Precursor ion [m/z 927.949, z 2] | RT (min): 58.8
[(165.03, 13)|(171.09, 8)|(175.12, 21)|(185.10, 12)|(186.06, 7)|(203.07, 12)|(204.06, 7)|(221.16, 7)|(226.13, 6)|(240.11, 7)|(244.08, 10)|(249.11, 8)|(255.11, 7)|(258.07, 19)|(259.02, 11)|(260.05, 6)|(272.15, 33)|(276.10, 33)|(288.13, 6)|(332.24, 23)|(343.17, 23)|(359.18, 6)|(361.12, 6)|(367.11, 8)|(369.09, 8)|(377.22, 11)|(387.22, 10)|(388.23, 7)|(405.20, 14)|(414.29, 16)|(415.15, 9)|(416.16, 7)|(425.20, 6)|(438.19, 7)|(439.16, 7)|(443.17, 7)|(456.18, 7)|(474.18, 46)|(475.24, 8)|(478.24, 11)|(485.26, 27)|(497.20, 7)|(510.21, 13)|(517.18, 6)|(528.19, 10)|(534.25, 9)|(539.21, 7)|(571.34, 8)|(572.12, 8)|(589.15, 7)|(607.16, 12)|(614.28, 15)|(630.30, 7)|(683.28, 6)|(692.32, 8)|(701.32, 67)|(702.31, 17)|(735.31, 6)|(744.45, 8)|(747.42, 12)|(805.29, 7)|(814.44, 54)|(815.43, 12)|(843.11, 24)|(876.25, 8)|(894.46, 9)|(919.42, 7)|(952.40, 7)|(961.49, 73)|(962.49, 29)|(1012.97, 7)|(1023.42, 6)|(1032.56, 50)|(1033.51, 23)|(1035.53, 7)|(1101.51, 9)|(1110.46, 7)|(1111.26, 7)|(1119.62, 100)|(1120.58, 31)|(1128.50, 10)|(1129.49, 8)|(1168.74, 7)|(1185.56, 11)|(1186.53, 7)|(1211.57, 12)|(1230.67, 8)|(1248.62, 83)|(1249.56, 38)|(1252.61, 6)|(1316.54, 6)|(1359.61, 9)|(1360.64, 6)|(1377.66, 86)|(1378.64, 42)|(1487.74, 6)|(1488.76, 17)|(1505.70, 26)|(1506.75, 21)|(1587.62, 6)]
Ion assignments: 272.15 is y2; 343.17 is y3; 414.29 is y4; 485.26 is y5; 614.28 is y6; 701.32 is y7; 814.44 is y8; 961.49 is y9; 1032.56 is y10; 1119.62 is y11; 1248.62 is y12; 1377.66 is y13; 1505.70 is y14; 203.07 is b2; 478.24 is b4; 607.16 is b5; 894.46 is b8; 255.11 is y2-NH3; 683.28 is y7-H2O; 1101.51 is y11-H2O; 1230.67 is y12-H2O; 1359.61 is y13-H2O; 1487.74 is y14-H2O; 1488.76 is y14-NH3; 744.45 is y14-H2O^2; 185.10 is b2-H2O; 332.24 is b3-H2O; 589.15 is b5-H2O; 805.29 is b7-H2O; 1023.42 is b9-H2O; 175.12 is y1 or a2; 702.31 is y7 M+1; 815.43 is y8 M+1; 962.49 is y9 M+1; 1033.51 is y10 M+1; 1120.58 is y11 M+1; 1249.56 is y12 M+1; 1378.64 is y13 M+1; 1506.75 is y14 M+1
First choice: TTFQEESAFISEAAAPR
Match probability: 0.99
Mods: none | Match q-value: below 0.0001 | From protein: Xin actin-binding repeat-containing protein 2 (XIRP2, A4UGR9) | Residues: 3333-3349 | Protein's organism: Homo sapiens

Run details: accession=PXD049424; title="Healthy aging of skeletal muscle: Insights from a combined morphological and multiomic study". Source organism: Homo sapiens. Recorded for this sample: material: skeletal muscle biopsy; clinical group: healthy (no neuromuscular disorder); extract: whole tissue protein lysate, tryptic digest. Protease for the digest: trypsin. The measurements used Orbitrap Fusion Lumos as the mass spectrometer and HCD for fragmentation. Expect fragment mass errors of up to 0.5 m/z.